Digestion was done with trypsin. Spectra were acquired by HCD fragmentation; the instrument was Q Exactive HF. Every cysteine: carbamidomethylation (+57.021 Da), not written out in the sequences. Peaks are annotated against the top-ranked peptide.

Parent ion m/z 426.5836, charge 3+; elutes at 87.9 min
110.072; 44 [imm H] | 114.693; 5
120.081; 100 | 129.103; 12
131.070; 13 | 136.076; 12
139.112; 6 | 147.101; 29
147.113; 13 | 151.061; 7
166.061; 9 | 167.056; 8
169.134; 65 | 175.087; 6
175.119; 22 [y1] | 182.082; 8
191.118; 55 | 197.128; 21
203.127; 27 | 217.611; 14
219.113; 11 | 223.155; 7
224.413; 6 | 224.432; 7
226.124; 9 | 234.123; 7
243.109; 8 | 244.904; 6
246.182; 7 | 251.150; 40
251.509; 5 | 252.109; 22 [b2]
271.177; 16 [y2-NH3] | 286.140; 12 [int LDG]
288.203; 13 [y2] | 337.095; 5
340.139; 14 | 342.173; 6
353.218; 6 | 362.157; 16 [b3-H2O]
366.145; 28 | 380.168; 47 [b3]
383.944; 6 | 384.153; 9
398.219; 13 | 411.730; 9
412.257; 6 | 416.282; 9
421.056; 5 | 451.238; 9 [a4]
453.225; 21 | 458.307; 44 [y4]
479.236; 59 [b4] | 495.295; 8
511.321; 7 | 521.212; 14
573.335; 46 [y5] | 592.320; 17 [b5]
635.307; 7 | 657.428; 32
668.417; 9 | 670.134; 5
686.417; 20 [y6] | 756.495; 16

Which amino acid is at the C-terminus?
R, arginine.

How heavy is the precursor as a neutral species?
The value is 1276.729 Da, the product of (m/z − 1.00728) and 3.

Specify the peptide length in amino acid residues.
A total of 11 residues.

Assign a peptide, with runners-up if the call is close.
HNQVLLDGIIR
Confidence in the match: very strong
Competing matches: n/a

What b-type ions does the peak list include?
b2, b3, b4 and b5.